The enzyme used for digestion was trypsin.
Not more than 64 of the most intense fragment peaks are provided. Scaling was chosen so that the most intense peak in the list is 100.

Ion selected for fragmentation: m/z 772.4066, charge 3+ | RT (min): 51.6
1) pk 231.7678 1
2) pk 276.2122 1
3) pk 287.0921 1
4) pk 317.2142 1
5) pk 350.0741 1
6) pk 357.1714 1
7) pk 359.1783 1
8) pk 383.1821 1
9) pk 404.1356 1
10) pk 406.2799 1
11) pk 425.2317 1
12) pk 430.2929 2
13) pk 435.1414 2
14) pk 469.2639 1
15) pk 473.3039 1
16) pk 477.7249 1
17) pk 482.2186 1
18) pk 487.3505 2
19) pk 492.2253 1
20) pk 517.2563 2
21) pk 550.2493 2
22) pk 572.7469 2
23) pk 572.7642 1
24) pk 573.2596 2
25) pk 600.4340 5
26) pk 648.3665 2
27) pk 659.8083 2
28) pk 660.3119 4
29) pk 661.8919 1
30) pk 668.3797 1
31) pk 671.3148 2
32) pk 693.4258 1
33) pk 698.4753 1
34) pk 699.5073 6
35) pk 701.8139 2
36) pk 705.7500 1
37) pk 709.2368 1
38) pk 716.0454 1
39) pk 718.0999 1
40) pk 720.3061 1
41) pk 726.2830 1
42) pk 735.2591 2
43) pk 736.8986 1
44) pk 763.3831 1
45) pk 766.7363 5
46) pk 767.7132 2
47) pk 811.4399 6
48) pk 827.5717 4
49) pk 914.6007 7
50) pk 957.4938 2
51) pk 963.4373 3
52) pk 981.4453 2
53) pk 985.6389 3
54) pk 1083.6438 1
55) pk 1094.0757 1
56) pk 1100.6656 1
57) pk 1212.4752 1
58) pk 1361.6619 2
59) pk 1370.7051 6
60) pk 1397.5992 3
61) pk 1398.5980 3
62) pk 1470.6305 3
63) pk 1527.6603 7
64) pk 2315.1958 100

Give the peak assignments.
[(482.2186, "b_9-H2O++"), (487.3505, "y_4+"), (517.2563, "b_5+"), (572.7642, "b_10++"), (600.4340, "y_5+"), (699.5073, "y_6+"), (766.7363, "precursor-NH3+++"), (827.5717, "y_7+"), (914.6007, "y_8+"), (957.4938, "y_17++"), (963.4373, "b_9-H2O+"), (981.4453, "b_9+"), (985.6389, "y_9+"), (1083.6438, "y_10-NH3+"), (1094.0757, "y_20++"), (1100.6656, "y_10+"), (1470.6305, "b_14-H2O+"), (2315.1958, "precursor+")]

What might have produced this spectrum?
KSSVDFTDTYADASQVIIVKK - 99%

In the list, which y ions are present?
y4, y5, y6, y7, y8, y9, y10, y17 and y20.

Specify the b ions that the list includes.
b5, b9 and b10.